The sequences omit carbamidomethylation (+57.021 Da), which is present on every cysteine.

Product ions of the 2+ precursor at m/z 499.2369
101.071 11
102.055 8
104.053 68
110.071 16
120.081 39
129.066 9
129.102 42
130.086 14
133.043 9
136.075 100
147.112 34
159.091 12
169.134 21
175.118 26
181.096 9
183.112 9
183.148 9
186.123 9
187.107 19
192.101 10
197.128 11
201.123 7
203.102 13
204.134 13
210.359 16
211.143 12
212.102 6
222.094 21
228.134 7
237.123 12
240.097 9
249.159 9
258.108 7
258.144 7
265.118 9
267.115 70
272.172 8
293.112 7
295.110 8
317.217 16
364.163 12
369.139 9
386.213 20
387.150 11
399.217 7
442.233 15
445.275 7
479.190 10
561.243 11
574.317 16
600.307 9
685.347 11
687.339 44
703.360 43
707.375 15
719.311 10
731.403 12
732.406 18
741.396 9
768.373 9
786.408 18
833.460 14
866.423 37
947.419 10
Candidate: MYEEQLGK [very high]
Modified residues: none; Error: +0.6 ppm; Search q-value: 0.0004; Protein: Spermine synthase-like (LOC116303166, A0A6P8INA0); Observed mass: 996.459 Da; Residues the ladder does not order: none
Marked peaks:
101.071 11 immonium Q
102.055 8 immonium E
104.053 68 immonium M
110.071 16 unassigned
120.081 39 unassigned
129.066 9 unassigned
129.102 42 y_1-H2O
130.086 14 y_1-NH3
133.043 9 unassigned
136.075 100 immonium Y
147.112 34 y_1
159.091 12 unassigned
169.134 21 unassigned
175.118 26 unassigned
181.096 9 unassigned
183.112 9 unassigned
183.148 9 unassigned
186.123 9 y_2-H2O
187.107 19 y_2-NH3
192.101 10 unassigned
197.128 11 unassigned
201.123 7 unassigned
203.102 13 unassigned
204.134 13 y_2
210.359 16 unassigned
211.143 12 unassigned
212.102 6 unassigned
222.094 21 unassigned
228.134 7 unassigned
237.123 12 unassigned
240.097 9 int EQ-H2O
249.159 9 unassigned
258.108 7 int EQ
258.144 7 unassigned
265.118 9 int YE-CO
267.115 70 a_2
272.172 8 unassigned
293.112 7 int YE
295.110 8 b_2
317.217 16 y_3
364.163 12 unassigned
369.139 9 int EEQ-H2O
386.213 20 unassigned
387.150 11 int EEQ
399.217 7 unassigned
442.233 15 unassigned
445.275 7 y_4
479.190 10 unassigned
561.243 11 unassigned
574.317 16 y_5
600.307 9 unassigned
685.347 11 y_6-H2O
687.339 44 unassigned
703.360 43 y_6
707.375 15 unassigned
719.311 10 unassigned
731.403 12 unassigned
732.406 18 unassigned
741.396 9 unassigned
768.373 9 unassigned
786.408 18 unassigned
833.460 14 unassigned
866.423 37 y_7
947.419 10 unassigned

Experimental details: Derived from Actinia fragacea. Conditions of this sample: material: nematocysts; extract: SDT buffer protein extract, trypsin digest. The protease used was trypsin. Instrument = Q Exactive HF.